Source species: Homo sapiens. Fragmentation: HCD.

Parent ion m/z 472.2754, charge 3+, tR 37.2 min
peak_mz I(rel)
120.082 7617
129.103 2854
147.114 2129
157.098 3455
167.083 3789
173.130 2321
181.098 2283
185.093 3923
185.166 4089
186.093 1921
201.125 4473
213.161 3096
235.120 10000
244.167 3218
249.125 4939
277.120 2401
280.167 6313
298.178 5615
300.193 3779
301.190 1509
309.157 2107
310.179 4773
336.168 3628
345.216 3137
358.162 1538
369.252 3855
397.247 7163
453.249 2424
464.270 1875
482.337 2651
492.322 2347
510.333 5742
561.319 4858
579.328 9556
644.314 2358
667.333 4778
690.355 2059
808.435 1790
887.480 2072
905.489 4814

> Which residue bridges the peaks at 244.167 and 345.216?
Observed 101.049, residue mass 101.048, matched to threonine (T).

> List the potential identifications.
PSLVLPTQPHTPK [confident]

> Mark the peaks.
147.114: y1+
244.167: y2+
345.216: y3+
579.328: y5+
808.435: y7+
905.489: y8+
453.249: y8++
185.093: b2+
298.178: b3+
397.247: b4+
510.333: b5+
129.103: y1-H2O+
561.319: y5-H2O+
690.355: y6-NH3+
887.480: y8-H2O+
167.083: b2-H2O+
280.167: b3-H2O+
492.322: b5-H2O+
157.098: a2+
369.252: a4+
482.337: a5+
173.130: internal SL-CO
185.166: internal LV-CO
201.125: internal SL
213.161: internal LV
235.120: internal PH
300.193: internal SLV
336.168: internal PHT